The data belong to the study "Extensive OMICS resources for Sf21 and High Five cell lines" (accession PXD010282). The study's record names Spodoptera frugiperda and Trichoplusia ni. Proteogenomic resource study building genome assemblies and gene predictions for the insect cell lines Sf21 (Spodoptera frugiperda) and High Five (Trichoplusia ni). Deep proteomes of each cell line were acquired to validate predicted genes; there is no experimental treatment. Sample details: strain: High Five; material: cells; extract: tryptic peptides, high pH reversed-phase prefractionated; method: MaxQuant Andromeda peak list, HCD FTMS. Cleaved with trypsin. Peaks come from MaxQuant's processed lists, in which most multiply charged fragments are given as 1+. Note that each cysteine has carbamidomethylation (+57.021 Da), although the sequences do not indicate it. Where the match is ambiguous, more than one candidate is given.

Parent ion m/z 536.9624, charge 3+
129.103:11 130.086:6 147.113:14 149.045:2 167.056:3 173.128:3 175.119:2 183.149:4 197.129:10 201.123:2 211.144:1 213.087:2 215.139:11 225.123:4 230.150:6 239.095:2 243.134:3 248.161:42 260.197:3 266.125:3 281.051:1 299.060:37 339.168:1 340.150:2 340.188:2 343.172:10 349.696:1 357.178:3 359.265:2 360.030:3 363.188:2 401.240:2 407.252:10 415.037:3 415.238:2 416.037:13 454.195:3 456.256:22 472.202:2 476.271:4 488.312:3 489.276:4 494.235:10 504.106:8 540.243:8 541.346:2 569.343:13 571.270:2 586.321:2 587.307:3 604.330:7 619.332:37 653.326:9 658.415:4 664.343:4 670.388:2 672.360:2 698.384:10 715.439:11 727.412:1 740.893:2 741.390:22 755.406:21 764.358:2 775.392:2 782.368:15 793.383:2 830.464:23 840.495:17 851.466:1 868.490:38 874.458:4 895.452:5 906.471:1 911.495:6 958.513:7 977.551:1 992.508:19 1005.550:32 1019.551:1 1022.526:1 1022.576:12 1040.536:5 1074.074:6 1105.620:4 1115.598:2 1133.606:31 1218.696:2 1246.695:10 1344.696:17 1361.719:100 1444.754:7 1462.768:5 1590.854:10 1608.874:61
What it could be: {"RADIIEGLHQLDTK": "99%"}
Modified residues: none; Calculated mass: 1607.8631 Da; Explained intensity: 64%; Bonds covered: 11 of 13; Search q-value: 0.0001; Neutral mass: 1607.865 Da; Residues the ladder does not order: R1-D3
Assignments: 1361.719 -> b(12); 1608.874 -> precursor; 248.161 -> y(2); 868.490 -> b(8); 1005.550 -> b(9); 1133.606 -> b(10); 456.256 -> b(4); 741.390 -> y(6); 755.406 -> b(7); 840.495 -> a(8); 1344.696 -> b(12)-NH3; 147.113 -> y(1); 569.343 -> b(5); 129.103 -> y(1)-H2O; 215.139 -> int. IE-CO; 494.235 -> int. HQLD; 698.384 -> b(6); 343.172 -> b(3); 1246.695 -> b(11); 1444.754 -> b(13)-H2O; 604.330 -> y(5); 911.495 -> y(8); 230.150 -> y(2)-H2O; 130.086 -> y(1)-NH3; 1040.536 -> y(9); 1462.768 -> b(13); 225.123 -> int. IE-H2O; 476.271 -> y(4); 1105.620 -> a(10); 266.125 -> int. HQ; 587.307 -> y(5)-NH3; 357.178 -> int. QLD; 243.134 -> int. IE; 670.388 -> a(6); 586.321 -> y(5)-H2O; 672.360 -> b(12)-H2O++; 1115.598 -> b(10)-H2O; 1218.696 -> a(11); 541.346 -> a(5); 363.188 -> y(3); 349.696 -> b(6)++; 1022.526 -> y(9)-H2O; 727.412 -> a(7); 977.551 -> a(9); 851.466 -> b(8)-NH3